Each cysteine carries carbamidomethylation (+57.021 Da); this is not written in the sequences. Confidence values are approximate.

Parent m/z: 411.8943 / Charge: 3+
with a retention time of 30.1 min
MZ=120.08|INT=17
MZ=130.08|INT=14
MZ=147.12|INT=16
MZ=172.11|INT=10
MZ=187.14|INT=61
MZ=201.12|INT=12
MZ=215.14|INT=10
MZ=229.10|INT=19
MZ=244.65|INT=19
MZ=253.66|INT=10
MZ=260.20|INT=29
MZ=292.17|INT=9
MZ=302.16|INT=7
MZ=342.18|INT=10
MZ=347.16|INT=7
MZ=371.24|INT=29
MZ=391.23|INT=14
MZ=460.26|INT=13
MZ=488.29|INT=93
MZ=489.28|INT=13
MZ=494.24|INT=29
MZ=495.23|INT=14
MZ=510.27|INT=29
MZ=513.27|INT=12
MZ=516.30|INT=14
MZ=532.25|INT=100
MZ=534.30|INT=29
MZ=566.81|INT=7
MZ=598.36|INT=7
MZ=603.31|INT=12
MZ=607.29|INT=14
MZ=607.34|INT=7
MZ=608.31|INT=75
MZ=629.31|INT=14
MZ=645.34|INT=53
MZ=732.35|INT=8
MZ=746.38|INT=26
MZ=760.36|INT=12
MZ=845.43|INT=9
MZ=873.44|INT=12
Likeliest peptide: TIRYPDPMIK
Assignment confidence: 99%
Not ruled out: none
Modified residues: none
Theoretical neutral mass: 1232.6587 Da
Precursor mass error: +1.9 ppm
Bond coverage: 8 of 9
Measured neutral mass: 1232.661 Da
Annotation: 130.08 -> y1-NH3; 187.14 -> a2; 215.14 -> b2; 229.10 -> int(PM); 244.65 -> y4^2; 260.20 -> y2; 302.16 -> y5^2; 342.18 -> int(PMI); 371.24 -> b3; 391.23 -> y3; 488.29 -> y4; 510.27 -> y8^2; 516.30 -> b4-H2O; 534.30 -> b4; 566.81 -> y9^2; 603.31 -> y5; 746.38 -> b6; 845.43 -> y7-H2O

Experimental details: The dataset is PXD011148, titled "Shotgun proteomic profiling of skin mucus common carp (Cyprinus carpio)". Species of origin: Cyprinus carpio. Sample details: material: skin mucus; treatment: non-exposed control; group: non-exposed control. enzyme=trypsin. Which instrument? TripleTOF 5600.